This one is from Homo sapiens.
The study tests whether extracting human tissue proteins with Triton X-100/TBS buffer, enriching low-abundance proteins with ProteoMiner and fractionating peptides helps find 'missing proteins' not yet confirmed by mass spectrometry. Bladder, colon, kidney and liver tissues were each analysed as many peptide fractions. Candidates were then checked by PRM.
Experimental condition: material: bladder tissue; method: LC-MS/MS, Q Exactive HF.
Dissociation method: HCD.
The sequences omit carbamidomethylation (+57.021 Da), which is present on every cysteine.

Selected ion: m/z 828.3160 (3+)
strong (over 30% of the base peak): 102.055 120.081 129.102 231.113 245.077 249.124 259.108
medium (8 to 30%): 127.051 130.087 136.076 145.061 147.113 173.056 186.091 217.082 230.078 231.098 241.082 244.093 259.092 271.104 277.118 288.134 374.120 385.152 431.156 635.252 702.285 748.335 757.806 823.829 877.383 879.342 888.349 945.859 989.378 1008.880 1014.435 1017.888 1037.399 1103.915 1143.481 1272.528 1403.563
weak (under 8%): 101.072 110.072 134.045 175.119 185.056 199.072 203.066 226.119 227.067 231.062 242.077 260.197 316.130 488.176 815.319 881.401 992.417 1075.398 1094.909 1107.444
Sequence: EFGDGSDENEMEEHELKDEED, probability 99%
Monoisotopic mass: 2481.9238 Da
Protein: DnaJ homolog subfamily C member 21 (DNAJC21, Q5F1R6)
Neutral mass: 2481.926 Da
Order not fixed by the main ion series: E1-F2, N9-E10, K17-E20
Peak labels: 134.045 y1, 635.252 y5, 748.335 y6, 877.383 y7, 1014.435 y8, 1143.481 y9, 1272.528 y10, 1403.563 y11, 702.285 y11++, 823.829 y13++, 888.349 y14++, 945.859 y15++, 989.378 y16++, 1017.888 y17++, 1075.398 y18++, 1103.915 y19++, 277.118 b2, 245.077 y2-H2O, 374.120 y3-H2O, 757.806 y12-H2O++, 815.319 y13-NH3++, 879.342 y14-H2O++, 1008.880 y17-H2O++, 1094.909 y19-H2O++, 259.108 b2-H2O, 316.130 b3-H2O, 431.156 b4-H2O, 488.176 b5-H2O, 1037.399 b18-H2O++, 102.055 a1, 249.124 a2, 127.051 int GS-H2O, 145.061 int GS, 173.056 int GD, 185.056 int SD-H2O, 203.066 int SD, 230.078 int GDG, 231.098 int EE-CO, 241.082 int EE-H2O, 244.093 int EN, 259.092 int EE, 110.072 H immonium, 120.081 F immonium